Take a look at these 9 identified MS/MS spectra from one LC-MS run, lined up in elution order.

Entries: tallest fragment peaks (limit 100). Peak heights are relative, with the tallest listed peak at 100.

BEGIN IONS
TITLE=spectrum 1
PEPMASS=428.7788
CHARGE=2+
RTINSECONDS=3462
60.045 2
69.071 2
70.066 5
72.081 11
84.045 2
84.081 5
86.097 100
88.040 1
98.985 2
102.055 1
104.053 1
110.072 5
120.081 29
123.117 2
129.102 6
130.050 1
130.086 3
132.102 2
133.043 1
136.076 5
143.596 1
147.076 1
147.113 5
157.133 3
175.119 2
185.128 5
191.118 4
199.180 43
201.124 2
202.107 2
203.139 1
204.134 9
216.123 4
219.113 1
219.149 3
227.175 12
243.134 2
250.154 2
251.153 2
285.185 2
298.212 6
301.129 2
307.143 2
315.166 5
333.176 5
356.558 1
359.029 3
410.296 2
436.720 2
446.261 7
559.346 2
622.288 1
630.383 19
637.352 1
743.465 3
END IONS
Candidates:
#1 IIAILEGK - confident
Chemical formula: C40H73N9O11
Mass error: +0.1 ppm
Explained intensity: 68%
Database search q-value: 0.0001
Species: Giardia intestinalis
Measured neutral mass: 855.543 Da
Order not shown by the fragments: none
Labelled peaks:
- immonium E-H2O, 84.045
- immonium K-NH3, 84.081
- immonium L/I, 86.097
- immonium E, 102.055
- y1-H2O+, 129.102
- y1-NH3+, 130.086
- y1+, 147.113
- IA-CO internal, 157.133
- IA internal, 185.128
- a2+, 199.180
- y2+, 204.134
- b2+, 227.175
- LE internal, 243.134
- b3+, 298.212
- y3-H2O+, 315.166
- y3+, 333.176
- y4+, 446.261
- y5+, 559.346
- y6+, 630.383
- y7+, 743.465

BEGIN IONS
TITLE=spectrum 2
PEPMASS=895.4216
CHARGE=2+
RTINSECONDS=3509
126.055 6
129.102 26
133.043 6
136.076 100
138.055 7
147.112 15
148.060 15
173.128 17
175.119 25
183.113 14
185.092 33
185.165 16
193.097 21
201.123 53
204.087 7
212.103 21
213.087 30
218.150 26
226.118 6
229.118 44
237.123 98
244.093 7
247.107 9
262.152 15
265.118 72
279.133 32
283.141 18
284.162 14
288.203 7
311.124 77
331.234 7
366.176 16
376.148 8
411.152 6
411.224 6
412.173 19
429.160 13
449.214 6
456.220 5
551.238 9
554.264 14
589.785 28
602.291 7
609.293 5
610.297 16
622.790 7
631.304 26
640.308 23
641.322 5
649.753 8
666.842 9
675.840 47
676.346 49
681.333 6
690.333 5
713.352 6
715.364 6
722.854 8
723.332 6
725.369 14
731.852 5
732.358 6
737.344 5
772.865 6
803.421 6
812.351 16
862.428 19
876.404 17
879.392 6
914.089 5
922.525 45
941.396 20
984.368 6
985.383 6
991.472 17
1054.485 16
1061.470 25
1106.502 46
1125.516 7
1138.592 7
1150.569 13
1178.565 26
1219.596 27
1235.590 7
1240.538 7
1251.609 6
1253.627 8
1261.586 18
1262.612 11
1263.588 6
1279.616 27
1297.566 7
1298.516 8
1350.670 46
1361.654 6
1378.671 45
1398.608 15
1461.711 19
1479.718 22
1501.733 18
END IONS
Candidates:
#1 YERLYGNPNATVTYE - confident
Chemical formula: C80H116N20O27
Mass error: -1.8 ppm
Explained intensity: 34%
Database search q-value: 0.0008
Species: Giardia intestinalis
Measured neutral mass: 1788.829 Da
Order not shown by the fragments: Y1-R3, L4-Y5, G6-N9
Labelled peaks:
- immonium Y, 136.076
- y1+, 148.060
- a2+, 265.118
- PNA internal, 283.141
- y2+, 311.124
- y3+, 412.173
- b3+, 449.214
- b9++, 554.264
- b10++, 589.785
- b11-H2O++, 631.304
- b11++, 640.308
- b12-NH3++, 681.333
- b5+, 725.369
- b13-NH3++, 731.852
- b13-NH3++ isotope, 732.358
- y8-H2O+, 876.404
- b7-NH3+, 879.392
- a10+, 1150.569
- b10+, 1178.565
- a11+, 1251.609
- b11-H2O+, 1261.586
- b11+, 1279.616
- b12-NH3+, 1361.654
- b12+, 1378.671
- b13-H2O+, 1461.711
- b13+, 1479.718

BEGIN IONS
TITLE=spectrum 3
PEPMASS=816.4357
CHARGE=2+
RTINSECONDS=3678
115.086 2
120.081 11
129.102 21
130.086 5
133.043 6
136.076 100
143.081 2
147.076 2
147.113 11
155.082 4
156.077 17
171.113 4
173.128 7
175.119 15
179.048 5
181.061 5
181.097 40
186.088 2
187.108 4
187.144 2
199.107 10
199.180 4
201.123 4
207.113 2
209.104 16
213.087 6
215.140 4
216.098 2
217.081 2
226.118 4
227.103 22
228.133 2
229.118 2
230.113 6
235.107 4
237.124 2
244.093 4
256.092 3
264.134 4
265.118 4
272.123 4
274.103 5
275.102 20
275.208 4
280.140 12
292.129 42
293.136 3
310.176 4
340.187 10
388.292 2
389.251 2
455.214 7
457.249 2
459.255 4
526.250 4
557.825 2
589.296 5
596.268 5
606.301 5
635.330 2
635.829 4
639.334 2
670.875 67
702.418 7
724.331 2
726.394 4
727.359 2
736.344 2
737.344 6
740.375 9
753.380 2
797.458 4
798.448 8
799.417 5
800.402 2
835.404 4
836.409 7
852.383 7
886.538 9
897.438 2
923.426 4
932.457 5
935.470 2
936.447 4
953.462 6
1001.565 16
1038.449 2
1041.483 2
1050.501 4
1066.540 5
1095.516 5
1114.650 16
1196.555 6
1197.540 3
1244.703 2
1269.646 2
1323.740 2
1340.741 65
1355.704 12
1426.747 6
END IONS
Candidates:
#1 YQPEIDALNAEIKK - confident
Chemical formula: C73H118N18O24
Mass error: +0.1 ppm
Explained intensity: 55%
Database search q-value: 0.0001
Species: Giardia intestinalis
Measured neutral mass: 1630.857 Da
Order not shown by the fragments: Y1-Q2, P3-E4, A7-L8, N9-E11
Labelled peaks:
- y1-H2O+, 129.102
- y1-NH3+, 130.086
- immonium Y, 136.076
- y1+, 147.113
- NA internal, 186.088
- PE-CO internal, 199.107
- ID-CO internal, 201.123
- QP internal, 226.118
- PE internal, 227.103
- LN internal, 228.133
- ID internal, 229.118
- a2+, 264.134
- b2-NH3+, 275.102
- y2+, 275.208
- b2+, 292.129
- PEI internal, 340.187
- y3+, 388.292
- PEID internal, 455.214
- PEIDA internal, 526.250
- y10++, 557.825
- PEIDAL internal, 639.334
- y12++, 670.875
- y6+, 702.418
- y13-NH3++, 726.394
- y8+, 886.538
- y9+, 1001.565
- y10+, 1114.650
- y12+, 1340.741

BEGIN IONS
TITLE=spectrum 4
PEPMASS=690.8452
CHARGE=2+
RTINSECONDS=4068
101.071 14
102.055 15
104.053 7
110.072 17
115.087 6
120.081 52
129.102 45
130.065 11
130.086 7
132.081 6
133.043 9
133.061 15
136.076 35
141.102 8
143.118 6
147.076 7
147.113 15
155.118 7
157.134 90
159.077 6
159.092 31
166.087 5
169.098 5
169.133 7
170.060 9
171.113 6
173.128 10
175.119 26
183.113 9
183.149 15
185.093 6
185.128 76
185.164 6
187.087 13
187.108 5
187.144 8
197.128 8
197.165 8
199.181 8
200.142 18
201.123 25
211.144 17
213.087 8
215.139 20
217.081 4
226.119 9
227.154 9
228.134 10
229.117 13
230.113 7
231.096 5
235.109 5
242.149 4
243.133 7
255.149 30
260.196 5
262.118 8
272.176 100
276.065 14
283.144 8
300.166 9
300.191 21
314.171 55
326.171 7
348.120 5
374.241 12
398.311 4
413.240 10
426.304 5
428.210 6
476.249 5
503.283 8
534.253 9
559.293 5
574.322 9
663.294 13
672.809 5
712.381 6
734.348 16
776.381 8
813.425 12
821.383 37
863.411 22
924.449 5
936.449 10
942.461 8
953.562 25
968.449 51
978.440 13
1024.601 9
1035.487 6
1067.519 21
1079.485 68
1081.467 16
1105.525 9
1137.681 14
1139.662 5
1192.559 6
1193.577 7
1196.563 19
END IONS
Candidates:
#1 AIEVFSC(+57.02)AENLK - confident
Chemical formula: C60H97N15O20S
Mass error: +0.2 ppm
Explained intensity: 36%
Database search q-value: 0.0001
Species: Giardia intestinalis
Measured neutral mass: 1379.676 Da
Order not shown by the fragments: A1-I2
Labelled peaks:
- immonium E, 102.055
- immonium F, 120.081
- y1-H2O+, 129.102
- y1-NH3+, 130.086
- immonium C(cam), 133.043
- y1+, 147.113
- a2+, 157.134
- b2+, 185.128
- y2+, 260.196
- b3+, 314.171
- y3+, 374.241
- b4+, 413.240
- y4+, 503.283
- y5+, 574.322
- y6+, 734.348
- y7+, 821.383
- y8+, 968.449
- y9+, 1067.519
- y10+, 1196.563

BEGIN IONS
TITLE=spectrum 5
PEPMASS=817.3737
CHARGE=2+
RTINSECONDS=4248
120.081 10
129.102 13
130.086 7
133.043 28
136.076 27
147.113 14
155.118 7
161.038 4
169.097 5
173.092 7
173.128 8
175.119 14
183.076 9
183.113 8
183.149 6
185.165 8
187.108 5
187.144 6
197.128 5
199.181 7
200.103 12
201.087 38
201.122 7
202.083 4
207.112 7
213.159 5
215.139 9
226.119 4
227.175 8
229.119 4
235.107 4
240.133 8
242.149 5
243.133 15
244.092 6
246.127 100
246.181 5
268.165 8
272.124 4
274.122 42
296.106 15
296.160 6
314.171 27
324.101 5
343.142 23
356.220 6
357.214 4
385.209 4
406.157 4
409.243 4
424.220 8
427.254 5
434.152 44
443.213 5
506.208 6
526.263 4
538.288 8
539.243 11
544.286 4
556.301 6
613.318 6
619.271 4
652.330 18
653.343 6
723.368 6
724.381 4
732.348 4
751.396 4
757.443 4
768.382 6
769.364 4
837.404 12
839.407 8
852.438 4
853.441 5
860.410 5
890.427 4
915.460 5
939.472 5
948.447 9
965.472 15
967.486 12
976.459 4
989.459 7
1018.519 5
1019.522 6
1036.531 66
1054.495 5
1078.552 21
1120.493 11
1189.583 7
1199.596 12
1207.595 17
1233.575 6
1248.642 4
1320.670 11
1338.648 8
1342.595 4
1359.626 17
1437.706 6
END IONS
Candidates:
#1 EAAELMEQIDAEER - fairly confident
Chemical formula: C66H108N18O28S
Mass error: +1.7 ppm
Explained intensity: 10%
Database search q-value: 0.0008
Species: Giardia intestinalis
Measured neutral mass: 1632.733 Da
Order not shown by the fragments: E1-A2, D10-E13
Labelled peaks:
- a2+, 173.092
- y1+, 175.119
- b2-H2O+, 183.076
- b2+, 201.087
- b3+, 272.124
- y5+, 619.271
- y6+, 732.348
- y7+, 860.410
- y8+, 989.459
- y9+, 1120.493
- y10+, 1233.575

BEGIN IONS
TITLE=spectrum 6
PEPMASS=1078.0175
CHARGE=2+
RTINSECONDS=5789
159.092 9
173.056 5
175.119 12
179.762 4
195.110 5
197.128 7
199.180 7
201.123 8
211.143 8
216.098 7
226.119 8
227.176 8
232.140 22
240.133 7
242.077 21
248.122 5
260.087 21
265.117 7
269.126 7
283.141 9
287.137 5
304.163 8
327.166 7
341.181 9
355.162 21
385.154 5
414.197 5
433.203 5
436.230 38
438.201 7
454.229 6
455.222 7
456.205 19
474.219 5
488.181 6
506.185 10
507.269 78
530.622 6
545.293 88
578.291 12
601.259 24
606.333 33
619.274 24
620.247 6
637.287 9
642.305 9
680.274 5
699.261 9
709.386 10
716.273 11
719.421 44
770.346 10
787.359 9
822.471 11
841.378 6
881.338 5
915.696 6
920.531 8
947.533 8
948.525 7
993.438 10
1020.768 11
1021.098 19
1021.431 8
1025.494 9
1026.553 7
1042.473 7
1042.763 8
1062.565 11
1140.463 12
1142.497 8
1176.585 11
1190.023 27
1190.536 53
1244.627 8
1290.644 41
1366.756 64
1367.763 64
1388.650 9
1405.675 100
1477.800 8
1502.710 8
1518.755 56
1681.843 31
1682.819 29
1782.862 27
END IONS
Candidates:
#1 DGSITYIDNNDEVLVAGFGR - confident
Chemical formula: C93H143N25O34
Mass error: -1.2 ppm
Explained intensity: 44%
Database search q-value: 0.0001
Species: Giardia intestinalis
Measured neutral mass: 2154.020 Da
Order not shown by the fragments: D1-G2, E12-V13, G17-F18
Labelled peaks:
- b2+, 173.056
- y1+, 175.119
- SI internal, 201.123
- y2+, 232.140
- b3-H2O+, 242.077
- b3+, 260.087
- TY internal, 265.117
- b4-H2O+, 355.162
- y4+, 436.230
- b5-H2O+, 456.205
- b5+, 474.219
- y5+, 507.269
- y6+, 606.333
- b6-H2O+, 619.274
- b6+, 637.287
- y7+, 719.421
- y9+, 947.533
- y10+, 1062.565
- y11+, 1176.585
- y12+, 1290.644
- y13-NH3+, 1388.650
- y13+, 1405.675
- y14+, 1518.755
- y16+, 1782.862

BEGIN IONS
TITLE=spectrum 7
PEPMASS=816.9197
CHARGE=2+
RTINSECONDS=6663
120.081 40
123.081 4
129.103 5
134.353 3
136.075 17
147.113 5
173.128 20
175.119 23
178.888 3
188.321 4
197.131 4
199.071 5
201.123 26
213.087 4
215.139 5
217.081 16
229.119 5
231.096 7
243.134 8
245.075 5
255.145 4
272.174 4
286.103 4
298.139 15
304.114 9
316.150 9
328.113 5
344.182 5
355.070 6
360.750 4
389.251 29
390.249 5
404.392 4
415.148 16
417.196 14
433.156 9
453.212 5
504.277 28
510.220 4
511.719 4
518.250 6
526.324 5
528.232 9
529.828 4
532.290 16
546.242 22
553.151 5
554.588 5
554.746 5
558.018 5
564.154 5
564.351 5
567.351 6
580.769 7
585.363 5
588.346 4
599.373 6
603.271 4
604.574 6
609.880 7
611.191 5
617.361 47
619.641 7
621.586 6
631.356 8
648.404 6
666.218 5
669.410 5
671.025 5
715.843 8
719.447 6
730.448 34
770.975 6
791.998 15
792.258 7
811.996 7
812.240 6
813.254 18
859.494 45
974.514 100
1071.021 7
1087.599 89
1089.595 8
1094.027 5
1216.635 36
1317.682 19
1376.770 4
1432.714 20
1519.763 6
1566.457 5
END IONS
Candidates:
#1 LSDTELDEILDTLR - confident
Chemical formula: C69H117N17O28
Mass error: -0.3 ppm
Explained intensity: 63%
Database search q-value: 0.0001
Species: Giardia intestinalis
Measured neutral mass: 1631.825 Da
Order not shown by the fragments: T12-L13
Labelled peaks:
- a2+, 173.128
- y1+, 175.119
- DT-H2O internal, 199.071
- b2+, 201.123
- TE-H2O internal, 213.087
- TL internal, 215.139
- DT internal, 217.081
- LD internal, 229.119
- TE internal, 231.096
- EL internal, 243.134
- DE internal, 245.075
- SDT-H2O internal, 286.103
- b3-H2O+, 298.139
- SDT internal, 304.114
- b3+, 316.150
- TEL internal, 344.182
- y3+, 389.251
- b4+, 417.196
- SDTE internal, 433.156
- y4+, 504.277
- b5-H2O+, 528.232
- b5+, 546.242
- y5+, 617.361
- y6+, 730.448
- y7+, 859.494
- y8+, 974.514
- y9+, 1087.599
- y10+, 1216.635
- y11+, 1317.682
- y12+, 1432.714
- y13+, 1519.763

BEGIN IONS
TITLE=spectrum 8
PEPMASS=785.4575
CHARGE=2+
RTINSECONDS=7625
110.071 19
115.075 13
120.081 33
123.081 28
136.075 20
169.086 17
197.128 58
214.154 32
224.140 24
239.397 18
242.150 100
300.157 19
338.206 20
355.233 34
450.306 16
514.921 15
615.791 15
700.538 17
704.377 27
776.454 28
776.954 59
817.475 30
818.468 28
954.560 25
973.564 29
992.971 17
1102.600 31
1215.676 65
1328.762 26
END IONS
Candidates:
#1 QLILEGVISELLDK - fairly confident
Chemical formula: C71H124N16O23
Mass error: -1.3 ppm
Explained intensity: 63%
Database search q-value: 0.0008
Species: Giardia intestinalis
Measured neutral mass: 1568.900 Da
Order not shown by the fragments: Q1-L2, G6-V7, S9-K14
Labelled peaks:
- a2+, 214.154
- b2-H2O+, 224.140
- b2+, 242.150
- LEG internal, 300.157
- b3-NH3+, 338.206
- b3+, 355.233
- b4-H2O+, 450.306
- y6+, 704.377
- p-H2O++, 776.454
- p-NH3++, 776.954
- y7+, 817.475
- y9+, 973.564
- y10+, 1102.600
- y11+, 1215.676
- y12+, 1328.762

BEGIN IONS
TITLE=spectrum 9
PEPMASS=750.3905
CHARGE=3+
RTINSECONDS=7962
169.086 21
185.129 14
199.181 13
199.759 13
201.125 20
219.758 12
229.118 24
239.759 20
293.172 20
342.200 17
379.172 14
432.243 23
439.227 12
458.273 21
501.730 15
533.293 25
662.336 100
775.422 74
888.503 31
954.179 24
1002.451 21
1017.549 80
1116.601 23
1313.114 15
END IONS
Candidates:
#1 LASDDANVFSLVELLETDAVK - fairly confident
Chemical formula: C99H161N23O36
Mass error: +1.0 ppm
Explained intensity: 69%
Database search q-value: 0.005
Species: Giardia intestinalis
Measured neutral mass: 2248.150 Da
Order not shown by the fragments: L1-A2, S3-L11, D18-K21
Labelled peaks:
- b2+, 185.129
- SL internal, 201.125
- VE internal, 229.118
- LVE internal, 342.200
- y4+, 432.243
- y5+, 533.293
- y6+, 662.336
- y7+, 775.422
- y8+, 888.503
- b10-H2O+, 1002.451
- y9+, 1017.549
- y10+, 1116.601

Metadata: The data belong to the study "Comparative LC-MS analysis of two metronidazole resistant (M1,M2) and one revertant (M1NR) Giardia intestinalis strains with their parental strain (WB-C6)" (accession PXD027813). The sample is from Giardia lamblia ATCC 50803. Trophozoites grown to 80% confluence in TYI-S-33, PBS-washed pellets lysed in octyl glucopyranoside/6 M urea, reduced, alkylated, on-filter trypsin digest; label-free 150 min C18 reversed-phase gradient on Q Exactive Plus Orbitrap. Recorded for this sample: material: trophozoite cells; medium: TYI-S-33; strain: WB-C6; genotype: parental, metronidazole sensitive. Enzymatic digestion was performed using trypsin. MS instrument: Q Exactive Plus | fragmentation: HCD.